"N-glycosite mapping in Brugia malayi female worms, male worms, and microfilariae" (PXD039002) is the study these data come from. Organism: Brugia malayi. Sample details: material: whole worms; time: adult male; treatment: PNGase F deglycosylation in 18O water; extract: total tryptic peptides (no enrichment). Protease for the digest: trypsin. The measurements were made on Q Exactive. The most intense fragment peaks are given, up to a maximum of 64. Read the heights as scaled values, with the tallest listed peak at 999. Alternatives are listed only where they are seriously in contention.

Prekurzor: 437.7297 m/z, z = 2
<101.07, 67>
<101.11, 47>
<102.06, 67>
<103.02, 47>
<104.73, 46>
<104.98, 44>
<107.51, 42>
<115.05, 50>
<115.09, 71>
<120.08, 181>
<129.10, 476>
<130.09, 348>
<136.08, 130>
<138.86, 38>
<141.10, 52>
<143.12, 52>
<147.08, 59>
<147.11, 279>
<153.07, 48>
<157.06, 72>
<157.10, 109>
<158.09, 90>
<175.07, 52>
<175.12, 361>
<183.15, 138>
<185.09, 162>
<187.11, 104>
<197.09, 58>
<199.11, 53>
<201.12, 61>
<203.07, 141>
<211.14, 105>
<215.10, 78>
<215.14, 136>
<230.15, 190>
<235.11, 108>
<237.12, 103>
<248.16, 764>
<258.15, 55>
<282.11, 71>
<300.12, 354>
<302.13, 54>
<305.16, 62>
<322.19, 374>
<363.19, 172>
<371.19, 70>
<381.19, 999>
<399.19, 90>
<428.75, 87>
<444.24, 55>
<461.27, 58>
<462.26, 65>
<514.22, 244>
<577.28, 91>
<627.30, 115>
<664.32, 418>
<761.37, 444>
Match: LPSDVDTK (0.99)
Elemental formula: C37H63N9O15; Precursor mass error: +0.6 ppm; Matched intensity: 69%; Bonds covered: 7 of 7; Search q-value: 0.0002; From protein: Bm2195, isoform a (Bm2196, A0A1P6BTH6); Protein positions: 125-132; Taxon: Brugia malayi; Measured neutral mass: 873.445 Da; Stretches of unproven order: none
What each peak is:
m/z 381.19: y7++
m/z 248.16: y2
m/z 129.10: y1-H2O
m/z 761.37: y7
m/z 664.32: y6
m/z 300.12: int PSD
m/z 130.09: y1-NH3
m/z 147.11: y1
m/z 514.22: int PSDVD
m/z 230.15: y2-H2O
m/z 363.19: y3
m/z 185.09: int PS
m/z 203.07: int SD
m/z 183.15: a2
m/z 627.30: b6
m/z 157.10: int PS-CO
m/z 211.14: b2
m/z 187.11: int DV-CO
m/z 577.28: y5
m/z 399.19: int PSDV
m/z 215.10: int DV
m/z 282.11: int PSD-H2O
m/z 462.26: y4
m/z 444.24: y4-H2O
m/z 302.13: int SDV
m/z 175.07: int SD-CO
m/z 101.11: imm K